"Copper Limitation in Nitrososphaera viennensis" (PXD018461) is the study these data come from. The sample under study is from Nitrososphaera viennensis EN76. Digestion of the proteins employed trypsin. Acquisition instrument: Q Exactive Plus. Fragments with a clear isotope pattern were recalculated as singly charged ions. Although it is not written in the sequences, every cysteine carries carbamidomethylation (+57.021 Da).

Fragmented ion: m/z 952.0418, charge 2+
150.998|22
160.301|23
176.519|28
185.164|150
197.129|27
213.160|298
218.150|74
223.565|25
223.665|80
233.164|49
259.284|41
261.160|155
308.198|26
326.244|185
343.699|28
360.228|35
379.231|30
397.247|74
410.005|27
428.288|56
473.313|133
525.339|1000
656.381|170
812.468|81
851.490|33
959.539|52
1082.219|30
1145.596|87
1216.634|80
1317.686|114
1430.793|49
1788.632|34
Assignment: VIIFLTADAFGVMPPIAK (0.99)
Modifications: none; Formula: C92H147N19O22S; Precursor error: +0.1 ppm; Explained intensity: 83%; Bonds covered: 12 of 17; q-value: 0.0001; Species: Nitrososphaera viennensis; Precursor neutral mass: 1902.069 Da; Stretches of unproven order: V1-I2, D8-A9, G11-V12, P15-I16, A17-K18
Assignments:
- 218.150: y2
- 428.288: y4
- 525.339: y5
- 656.381: y6
- 812.468: y8
- 959.539: y9
- 1145.596: y11
- 1216.634: y12
- 1317.686: y13
- 213.160: b2
- 326.244: b3
- 473.313: b4
- 185.164: a2
- 233.164: internal IF-28
- 261.160: internal IF
- 308.198: internal PPI
- 379.231: internal PPIA